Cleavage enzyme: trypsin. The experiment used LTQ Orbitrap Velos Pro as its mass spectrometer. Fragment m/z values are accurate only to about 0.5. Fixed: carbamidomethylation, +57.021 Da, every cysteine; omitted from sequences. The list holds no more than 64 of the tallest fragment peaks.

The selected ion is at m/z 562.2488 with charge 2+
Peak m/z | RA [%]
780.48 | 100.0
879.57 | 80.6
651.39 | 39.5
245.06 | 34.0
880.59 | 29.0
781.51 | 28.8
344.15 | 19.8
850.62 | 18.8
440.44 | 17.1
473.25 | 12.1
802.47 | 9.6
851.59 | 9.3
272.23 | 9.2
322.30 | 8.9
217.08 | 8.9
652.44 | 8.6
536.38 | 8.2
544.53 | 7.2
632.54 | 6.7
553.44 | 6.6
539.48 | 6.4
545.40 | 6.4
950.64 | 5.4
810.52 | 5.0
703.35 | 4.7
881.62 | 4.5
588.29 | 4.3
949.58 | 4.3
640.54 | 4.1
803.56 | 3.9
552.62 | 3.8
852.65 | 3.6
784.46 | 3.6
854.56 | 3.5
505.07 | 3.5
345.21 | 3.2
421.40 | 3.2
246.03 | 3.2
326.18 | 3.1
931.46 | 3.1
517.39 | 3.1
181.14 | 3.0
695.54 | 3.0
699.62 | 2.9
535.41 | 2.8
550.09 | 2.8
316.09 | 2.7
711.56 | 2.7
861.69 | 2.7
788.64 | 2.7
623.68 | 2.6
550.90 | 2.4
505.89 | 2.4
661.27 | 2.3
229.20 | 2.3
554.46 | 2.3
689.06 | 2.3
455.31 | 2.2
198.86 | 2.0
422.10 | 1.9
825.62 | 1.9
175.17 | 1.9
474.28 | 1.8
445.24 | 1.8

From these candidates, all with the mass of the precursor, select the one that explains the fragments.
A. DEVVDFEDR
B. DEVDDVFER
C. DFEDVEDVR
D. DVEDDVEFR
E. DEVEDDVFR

E: DEVEDDVFR.

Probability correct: 99%
Assignments:
| m/z | ion |
|---|---|
| 175.17 | y1 |
| 322.30 | y2 |
| 421.40 | y3 |
| 536.38 | y4 |
| 651.39 | y5 |
| 780.48 | y6 |
| 879.57 | y7 |
| 440.44 | y7(2+) |
| 245.06 | b2 |
| 344.15 | b3 |
| 473.25 | b4 |
| 588.29 | b5 |
| 703.35 | b6 |
| 802.47 | b7 |
| 949.58 | b8 |
| 326.18 | b3-H2O |
| 455.31 | b4-H2O |
| 784.46 | b7-H2O |
| 931.46 | b8-H2O |
| 217.08 | a2 |
| 474.28 | b4 13C |
| 652.44 | y5 13C |
| 781.51 | y6 13C |
| 803.56 | b7 13C |
| 880.59 | y7 13C |